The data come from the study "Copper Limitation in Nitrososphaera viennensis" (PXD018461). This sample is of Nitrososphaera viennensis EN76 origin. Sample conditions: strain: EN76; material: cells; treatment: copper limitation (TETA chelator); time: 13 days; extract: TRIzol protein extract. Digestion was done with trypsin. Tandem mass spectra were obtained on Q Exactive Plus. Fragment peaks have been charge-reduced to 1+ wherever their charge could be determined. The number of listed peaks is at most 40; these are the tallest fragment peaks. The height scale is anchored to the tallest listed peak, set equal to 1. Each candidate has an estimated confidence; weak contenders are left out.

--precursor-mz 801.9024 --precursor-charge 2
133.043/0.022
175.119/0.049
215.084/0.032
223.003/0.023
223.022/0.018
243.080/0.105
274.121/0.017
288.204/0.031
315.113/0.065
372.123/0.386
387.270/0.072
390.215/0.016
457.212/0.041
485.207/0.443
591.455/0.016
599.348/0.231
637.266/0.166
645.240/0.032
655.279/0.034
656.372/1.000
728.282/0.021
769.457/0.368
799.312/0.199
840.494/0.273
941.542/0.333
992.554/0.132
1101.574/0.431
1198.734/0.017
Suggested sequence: C[Carbamidomethyl]VEIC[Carbamidomethyl]TALGPDVLR
Match probability: 99%
Chemical formula: C67H115N19O22S2
Mass error: -0.2 ppm
Cleavages seen: 9 of 13
Protein: 4Fe-4S ferredoxin iron-sulfur binding domain protein (NVIE_020610, A0A060HLF0)
Measured neutral mass: 1601.790 Da
Specificity: one end was not made by the enzyme
Matched peaks: a1 (133.043), y1 (175.119), internal-IC[Carbamidomethyl] (274.121), y2 (288.204), y3 (387.270), y5 (599.348), y6 (656.372), y7 (769.457), y8 (840.494), y9 (941.542), y10 (1101.574)